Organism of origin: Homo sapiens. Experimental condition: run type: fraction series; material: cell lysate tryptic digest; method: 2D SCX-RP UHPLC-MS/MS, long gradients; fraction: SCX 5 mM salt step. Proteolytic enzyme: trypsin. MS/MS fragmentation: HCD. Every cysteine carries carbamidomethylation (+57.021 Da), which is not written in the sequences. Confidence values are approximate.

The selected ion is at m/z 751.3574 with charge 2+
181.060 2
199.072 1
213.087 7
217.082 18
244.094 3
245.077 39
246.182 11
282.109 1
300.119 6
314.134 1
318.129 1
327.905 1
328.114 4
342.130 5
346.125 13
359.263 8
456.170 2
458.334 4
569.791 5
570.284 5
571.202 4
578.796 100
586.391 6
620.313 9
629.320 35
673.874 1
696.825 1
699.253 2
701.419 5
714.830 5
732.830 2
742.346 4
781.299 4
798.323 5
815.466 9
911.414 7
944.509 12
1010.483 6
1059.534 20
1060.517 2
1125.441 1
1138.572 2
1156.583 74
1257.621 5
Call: DQ[+0.9840]TPDENDQVIVK
Probability correct: 99%
Chemical formula: C62H100N16O27
Theoretical neutral mass: 1500.6944 Da
Mass error: +3.9 ppm
Cleavages seen: 10 of 12
Taxon: Homo sapiens
Measured neutral mass: 1500.700 Da
Explained peaks:
181.060 2 n/a
199.072 1 n/a
213.087 7 int(PD)
217.082 18 a(2)
244.094 3 int(EN)
245.077 39 b(2)
246.182 11 y(2)
282.109 1 n/a
300.119 6 n/a
314.134 1 int(TPD)
318.129 1 a(3)
327.905 1 n/a
328.114 4 b(3)-H2O
342.130 5 int(PDE)
346.125 13 b(3)
359.263 8 y(3)
456.170 2 int(PDEN)
458.334 4 y(4)
569.791 5 y(10)-H2O(2+)
570.284 5 y(10)-NH3(2+)
571.202 4 int(PDEND)
578.796 100 y(10)(2+)
586.391 6 y(5)
620.313 9 y(11)-H2O(2+)
629.320 35 y(11)(2+)
673.874 1 n/a
696.825 1 n/a
699.253 2 n/a
701.419 5 y(6)
714.830 5 n/a
732.830 2 n/a
742.346 4 parent-H2O(2+)
781.299 4 n/a
798.323 5 n/a
815.466 9 y(7)
911.414 7 n/a
944.509 12 y(8)
1010.483 6 n/a
1059.534 20 y(9)
1060.517 2 n/a
1125.441 1 b(10)-H2O
1138.572 2 y(10)-H2O
1156.583 74 y(10)
1257.621 5 y(11)